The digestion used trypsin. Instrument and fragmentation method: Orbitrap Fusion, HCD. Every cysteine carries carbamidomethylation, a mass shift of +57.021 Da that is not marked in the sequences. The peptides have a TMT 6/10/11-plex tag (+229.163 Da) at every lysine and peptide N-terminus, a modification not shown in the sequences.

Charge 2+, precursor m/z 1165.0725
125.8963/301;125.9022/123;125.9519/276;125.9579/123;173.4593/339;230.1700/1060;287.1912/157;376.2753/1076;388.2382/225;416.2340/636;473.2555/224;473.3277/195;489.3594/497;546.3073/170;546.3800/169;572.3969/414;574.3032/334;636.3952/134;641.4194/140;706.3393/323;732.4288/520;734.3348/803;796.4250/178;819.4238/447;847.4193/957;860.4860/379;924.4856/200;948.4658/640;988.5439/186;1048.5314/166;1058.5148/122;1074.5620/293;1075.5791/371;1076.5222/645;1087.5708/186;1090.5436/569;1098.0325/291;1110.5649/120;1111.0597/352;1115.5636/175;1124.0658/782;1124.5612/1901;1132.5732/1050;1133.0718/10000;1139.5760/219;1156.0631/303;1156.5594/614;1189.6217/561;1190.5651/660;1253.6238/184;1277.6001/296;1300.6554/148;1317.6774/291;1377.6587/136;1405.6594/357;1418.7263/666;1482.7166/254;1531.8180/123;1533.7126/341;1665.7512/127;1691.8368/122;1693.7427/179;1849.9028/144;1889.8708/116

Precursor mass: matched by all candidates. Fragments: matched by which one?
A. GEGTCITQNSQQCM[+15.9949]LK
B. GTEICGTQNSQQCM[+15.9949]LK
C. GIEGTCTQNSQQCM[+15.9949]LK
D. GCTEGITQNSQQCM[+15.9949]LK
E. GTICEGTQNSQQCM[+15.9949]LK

A, peptide GEGTCITQNSQQCM[+15.9949]LK. Tally of matched b and y ions: 21 for A, 18 for B, 17 for C, 18 for D and 18 for E.

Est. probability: 0.99
Peaks accounted for: y(1) 376.2753 | y(2) 489.3594 | y(3) 636.3952 | y(4) 796.4250 | y(5) 924.4856 | y(7) 1139.5760 | y(8) 1253.6238 | y(10) 1482.7166 | b(1) 287.1912 | b(2) 416.2340 | b(3) 473.2555 | b(4) 574.3032 | b(5) 734.3348 | b(6) 847.4193 | b(7) 948.4658 | b(8) 1076.5222 | b(9) 1190.5651 | b(10) 1277.6001 | b(11) 1405.6594 | b(12) 1533.7126 | b(13) 1693.7427 | y(3)-CH4SO 572.3969 | y(4)-CH4SO 732.4288 | y(5)-CH4SO 860.4860 | y(6)-CH4SO 988.5439 | y(7)-CH4SO 1075.5791 | y(8)-CH4SO 1189.6217 | y(9)-CH4SO 1317.6774 | y(10)-CH4SO 1418.7263 | y(11)-CH4SO 1531.8180 | y(12)-CH4SO 1691.8368 | y(14)-CH4SO 1849.9028 | b(8)-H2O 1058.5148 | b(15)-CH4SO 1889.8708 | a(2) 388.2382 | a(4) 546.3073 | a(5) 706.3393 | a(6) 819.4238 | a(8) 1048.5314 | a(11) 1377.6587 | a(13) 1665.7512 | precursor-CH4SO^2+ 1133.0718 | precursor-H2O^2+ 1156.0631 | precursor-NH3^2+ 1156.5594 | whole tag 230.1700